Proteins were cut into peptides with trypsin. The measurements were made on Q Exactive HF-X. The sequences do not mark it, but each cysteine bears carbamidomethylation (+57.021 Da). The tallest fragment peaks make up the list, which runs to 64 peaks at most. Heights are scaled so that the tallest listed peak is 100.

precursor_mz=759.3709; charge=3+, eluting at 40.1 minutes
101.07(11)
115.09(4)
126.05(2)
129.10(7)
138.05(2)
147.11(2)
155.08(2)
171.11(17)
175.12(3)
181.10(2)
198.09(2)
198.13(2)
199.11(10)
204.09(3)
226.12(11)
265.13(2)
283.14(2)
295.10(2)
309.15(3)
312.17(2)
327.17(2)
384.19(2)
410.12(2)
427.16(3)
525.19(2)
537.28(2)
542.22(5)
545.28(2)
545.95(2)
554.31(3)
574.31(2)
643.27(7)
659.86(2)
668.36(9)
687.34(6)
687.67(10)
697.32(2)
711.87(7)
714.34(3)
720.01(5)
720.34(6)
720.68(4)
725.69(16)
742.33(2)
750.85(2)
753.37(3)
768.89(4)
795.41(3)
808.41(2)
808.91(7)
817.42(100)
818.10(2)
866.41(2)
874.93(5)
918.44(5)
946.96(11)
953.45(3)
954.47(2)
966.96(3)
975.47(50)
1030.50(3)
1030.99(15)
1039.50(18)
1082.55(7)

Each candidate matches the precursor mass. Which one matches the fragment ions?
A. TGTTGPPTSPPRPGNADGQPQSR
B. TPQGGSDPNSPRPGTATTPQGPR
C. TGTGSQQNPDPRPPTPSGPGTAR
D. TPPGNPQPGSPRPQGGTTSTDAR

The answer is TPQGGSDPNSPRPGTATTPQGPR, option B. Number of matched b and y ions: 1 for A, 16 for B, 2 for C and 5 for D.

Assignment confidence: 99%
Labelled peaks:
ion	m/z
y1	175.12
y5	554.31
y11	1082.55
y13++	668.36
y14++	711.87
y15++	768.89
y16++	817.42
y17++	874.93
y18++	918.44
y19++	946.96
y20++	975.47
y21++	1039.50
y22+++	725.69
b2	199.11
b3	327.17
b4	384.19
b7	643.27
y3-NH3	312.17
y5-NH3	537.28
y13-NH3++	659.86
y16-H2O++	808.41
y16-NH3++	808.91
y17-NH3++	866.41
y20-NH3++	966.96
y21-H2O++	1030.50
y21-NH3++	1030.99
b2-H2O	181.10
b3-H2O	309.15
a2	171.11
prec-H2O+++	753.37
internal-PG	155.08
internal-PQ-CO	198.13
internal-PQ	226.12
internal-PQG	283.14
internal-PQGGSD	542.22
Q immonium	101.07